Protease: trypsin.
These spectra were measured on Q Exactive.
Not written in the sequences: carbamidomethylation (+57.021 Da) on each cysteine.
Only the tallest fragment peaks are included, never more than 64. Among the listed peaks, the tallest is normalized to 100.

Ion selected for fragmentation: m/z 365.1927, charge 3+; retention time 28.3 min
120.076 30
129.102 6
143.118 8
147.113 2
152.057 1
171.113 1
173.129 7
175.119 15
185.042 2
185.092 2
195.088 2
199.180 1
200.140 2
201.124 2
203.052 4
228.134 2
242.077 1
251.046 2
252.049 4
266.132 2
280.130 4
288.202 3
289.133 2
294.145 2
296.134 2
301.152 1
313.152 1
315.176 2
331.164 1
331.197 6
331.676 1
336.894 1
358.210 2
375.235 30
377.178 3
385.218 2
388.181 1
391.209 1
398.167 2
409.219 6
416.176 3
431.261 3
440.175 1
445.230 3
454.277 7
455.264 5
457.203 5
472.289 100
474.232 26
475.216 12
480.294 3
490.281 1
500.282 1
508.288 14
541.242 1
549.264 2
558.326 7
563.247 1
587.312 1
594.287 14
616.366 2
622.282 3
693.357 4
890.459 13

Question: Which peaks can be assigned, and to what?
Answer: 175.119 [y1] | 288.202 [y2] | 375.235 [y3] | 472.289 [y4] | 331.164 [b3] | 475.216 [b5] | 622.282 [b6] | 358.210 [y3-NH3] | 454.277 [y4-H2O] | 455.264 [y4-NH3] | 228.134 [y4-NH3^2+] | 313.152 [b3-H2O] | 457.203 [b5-H2O] | 594.287 [a6] | 173.129 [internal-SI-CO] | 185.092 [internal-PS] | 201.124 [internal-SI] | 388.181 [internal-KDSG]

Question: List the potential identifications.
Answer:
  SKDSGFPSIR	very high, 99%
Further peaks fit a co-eluting peptide: HGTLVLPSDR (3+), giving 195.088 [b2] | 296.134 [b3] | 377.178 [y3] | 409.219 [b4] | 474.232 [y4] | 508.288 [b5] | 587.312 [y5]